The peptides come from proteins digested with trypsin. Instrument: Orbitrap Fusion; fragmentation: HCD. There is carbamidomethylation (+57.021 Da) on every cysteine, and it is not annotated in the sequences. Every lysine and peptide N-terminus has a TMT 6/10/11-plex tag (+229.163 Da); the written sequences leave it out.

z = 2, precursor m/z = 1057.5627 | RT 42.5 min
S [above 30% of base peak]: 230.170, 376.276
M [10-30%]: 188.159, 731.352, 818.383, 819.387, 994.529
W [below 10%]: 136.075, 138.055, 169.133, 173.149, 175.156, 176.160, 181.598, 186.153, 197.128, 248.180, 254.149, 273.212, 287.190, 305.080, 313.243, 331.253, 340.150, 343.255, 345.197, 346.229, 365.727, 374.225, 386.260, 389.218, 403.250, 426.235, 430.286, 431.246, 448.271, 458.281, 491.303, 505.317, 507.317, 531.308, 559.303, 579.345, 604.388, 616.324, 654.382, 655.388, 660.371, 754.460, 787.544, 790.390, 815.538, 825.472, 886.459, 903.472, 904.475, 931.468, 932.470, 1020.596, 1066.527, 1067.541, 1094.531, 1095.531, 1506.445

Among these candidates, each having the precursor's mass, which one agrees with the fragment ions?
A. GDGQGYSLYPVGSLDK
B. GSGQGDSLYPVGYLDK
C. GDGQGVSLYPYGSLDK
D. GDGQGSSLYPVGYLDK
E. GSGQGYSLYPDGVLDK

Option B: GSGQGDSLYPVGYLDK. Count of matched b and y ions: 5 for A, 13 for B, 4 for C, 9 for D and 8 for E.

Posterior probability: 99%
Annotation: 136.075 imm. Y | 230.170 intact tag | 254.149 int PVG | 287.190 b1 | 346.229 a2 | 374.225 b2 | 376.276 y1 | 403.250 a3 | 431.246 b3 | 491.303 y2 | 531.308 a4 | 559.303 b4 | 604.388 y3 | 616.324 b5 | 731.352 b6 | 790.390 a7 | 818.383 b7 | 819.387 b7+i | 903.472 a8 | 904.475 a8+i | 931.468 b8 | 1020.596 y7 | 1094.531 b9